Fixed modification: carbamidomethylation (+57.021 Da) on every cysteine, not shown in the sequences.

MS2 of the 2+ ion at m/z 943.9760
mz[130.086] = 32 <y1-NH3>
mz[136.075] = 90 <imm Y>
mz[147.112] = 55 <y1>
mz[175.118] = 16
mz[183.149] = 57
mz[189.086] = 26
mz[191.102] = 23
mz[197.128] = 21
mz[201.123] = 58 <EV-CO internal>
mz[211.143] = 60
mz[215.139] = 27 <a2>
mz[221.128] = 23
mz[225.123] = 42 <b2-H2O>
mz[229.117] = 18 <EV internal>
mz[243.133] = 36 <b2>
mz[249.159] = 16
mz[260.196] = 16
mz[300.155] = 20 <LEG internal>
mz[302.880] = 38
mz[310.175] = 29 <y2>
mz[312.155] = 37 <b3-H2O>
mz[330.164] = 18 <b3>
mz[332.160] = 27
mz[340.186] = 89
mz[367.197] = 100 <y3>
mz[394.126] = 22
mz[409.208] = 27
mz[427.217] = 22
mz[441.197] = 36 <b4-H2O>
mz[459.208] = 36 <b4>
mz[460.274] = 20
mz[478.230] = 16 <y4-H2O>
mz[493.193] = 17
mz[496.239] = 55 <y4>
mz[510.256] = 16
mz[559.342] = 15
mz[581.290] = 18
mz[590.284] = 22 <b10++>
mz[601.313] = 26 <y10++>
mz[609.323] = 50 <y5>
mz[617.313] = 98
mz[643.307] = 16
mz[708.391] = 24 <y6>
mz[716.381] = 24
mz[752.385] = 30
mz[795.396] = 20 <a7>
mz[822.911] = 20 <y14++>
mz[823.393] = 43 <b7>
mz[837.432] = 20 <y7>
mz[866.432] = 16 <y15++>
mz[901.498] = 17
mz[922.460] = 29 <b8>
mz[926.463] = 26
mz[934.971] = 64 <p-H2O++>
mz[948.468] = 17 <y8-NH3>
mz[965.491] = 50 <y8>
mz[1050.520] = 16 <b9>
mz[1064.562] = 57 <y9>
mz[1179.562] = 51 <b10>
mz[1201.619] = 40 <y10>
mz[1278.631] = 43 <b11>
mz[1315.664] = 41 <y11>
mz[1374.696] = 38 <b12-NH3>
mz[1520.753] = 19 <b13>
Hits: {"(+42.01)-LSSELNHVQEVLEGYK": 0.90}
Precursor mass error: -2.5 ppm | Matched intensity: 64% | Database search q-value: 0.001 | Residues the ladder does not order: none

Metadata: The sample was taken from Mus musculus. Conditions of this sample: treatment: anti-MCCA antibody pull-down. Protease: trypsin. Acquisition details: instrument Q Exactive, fragmentation HCD.